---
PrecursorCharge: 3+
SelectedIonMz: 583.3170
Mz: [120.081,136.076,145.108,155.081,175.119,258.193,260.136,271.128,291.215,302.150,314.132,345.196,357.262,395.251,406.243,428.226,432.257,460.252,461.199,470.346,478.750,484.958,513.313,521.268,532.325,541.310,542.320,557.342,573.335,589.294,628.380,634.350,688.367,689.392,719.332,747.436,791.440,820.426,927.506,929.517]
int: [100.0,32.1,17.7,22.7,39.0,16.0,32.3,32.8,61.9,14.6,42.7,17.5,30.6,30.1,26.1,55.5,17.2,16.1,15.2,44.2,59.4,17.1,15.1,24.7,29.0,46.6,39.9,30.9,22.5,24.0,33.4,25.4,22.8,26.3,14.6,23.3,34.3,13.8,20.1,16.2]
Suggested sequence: (+144.10)-SVEEVASEIQPFLR (prob. 90%)
Modifications: an iTRAQ 4-plex tag on the N-terminus
Chemical formula: C75[13C]3H126N19[15N]O25
Precursor error: +1.0 ppm
Share of listed intensity explained: 22%
Cleavages seen: 5 of 13
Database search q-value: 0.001
Source protein: Desmoplakin (Dsp, E9Q557)
Protein positions: 2012-2025
Protein's organism: Mus musculus
Precursor neutral mass: 1746.929 Da
Order not shown by the fragments: S1-E3, A6-Q10, P11-L13
Peak identities:
- imm. F, 120.081
- y1, 175.119
- y4, 532.325
- b4, 589.294
- b5, 688.367
- intact tag, 145.108
- a3, 432.257
- b3, 460.252

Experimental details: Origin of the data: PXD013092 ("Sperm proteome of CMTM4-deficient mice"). The biological material was derived from Mus musculus. Experimental condition: material: sperm; itraq mix: Cmtm4 knockout and wild type. The protease used was trypsin. Data acquired on Q Exactive.